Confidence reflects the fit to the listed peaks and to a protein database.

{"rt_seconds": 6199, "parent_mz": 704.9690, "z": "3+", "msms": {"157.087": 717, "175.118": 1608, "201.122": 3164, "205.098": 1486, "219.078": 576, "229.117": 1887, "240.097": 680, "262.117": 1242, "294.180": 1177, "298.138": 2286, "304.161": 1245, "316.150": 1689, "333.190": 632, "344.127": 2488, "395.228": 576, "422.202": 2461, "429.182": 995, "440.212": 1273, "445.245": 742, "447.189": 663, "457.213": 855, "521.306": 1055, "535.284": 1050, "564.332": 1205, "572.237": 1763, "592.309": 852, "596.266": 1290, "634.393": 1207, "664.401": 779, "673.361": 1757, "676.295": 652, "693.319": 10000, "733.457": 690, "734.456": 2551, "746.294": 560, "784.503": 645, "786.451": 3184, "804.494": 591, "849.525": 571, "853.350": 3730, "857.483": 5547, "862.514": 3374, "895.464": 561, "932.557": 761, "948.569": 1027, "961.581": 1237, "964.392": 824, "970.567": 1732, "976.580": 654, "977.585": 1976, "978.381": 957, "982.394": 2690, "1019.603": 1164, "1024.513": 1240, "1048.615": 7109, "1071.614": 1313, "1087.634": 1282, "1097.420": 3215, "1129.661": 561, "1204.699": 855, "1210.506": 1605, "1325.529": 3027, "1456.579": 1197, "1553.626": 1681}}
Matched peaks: y1+ +R (175.12); y2+ +E (304.16); y4+ +YE (596.27); y5+ +P (693.32); y6+ +C[+57.0215] (853.35); y7+ +E (982.39); y8+ +D (1097.42); y9+ +L (1210.51); y10+ +D (1325.53); y11+ +M (1456.58); y12+ +P (1553.63); b2+ +DL (229.12); b3+ +S (316.15); b4+ +M (447.19); y5-NH3+ (676.30); y7-H2O+ (964.39); b3-H2O+ (298.14); b4-H2O+ (429.18); a2+ (201.12); internal-SM (219.08); internal-PMD (344.13); internal-LSML (445.25); internal-LPMD (457.21); internal-PMDLD (572.24)
Candidate: DLSMLPMDLDEC[+57.0215]PYEER
Estimated confidence: near certain, 99%
Other possibilities: none
Chemical formula: C88H137N21O33S3
Precursor mass error: +0.1 ppm
Bonds covered: 14 of 16
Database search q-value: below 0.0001
Measured neutral mass: 2111.885 Da
Another precursor seems to contribute: GFGVSVQGIIIYR [z=2] - b2+ (205.10); b3+ (262.12); y6+ (734.46); y7+ (862.51); y8+ (961.58); y9+ (1048.62); b11+ (1071.61); y11+ (1204.70)

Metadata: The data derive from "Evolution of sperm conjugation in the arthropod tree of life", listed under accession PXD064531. Spermatostyles microdissected from seminal vesicles, sperm removed, solubilised in Laemmli buffer, separated by SDS-PAGE into 4 slices, in-gel trypsin digestion; nanoLC C18 90 min gradient on Orbitrap Fusion Lumos, data-dependent top-20 CID MS/MS. Experimental condition: organism: Cuerna striata; material: spermatostyles (pooled from several males); extract: SDS-PAGE gel slice, in-gel tryptic digest; fraction: gel slice 3. Digestion protease: trypsin. Data were collected on Orbitrap Fusion Lumos.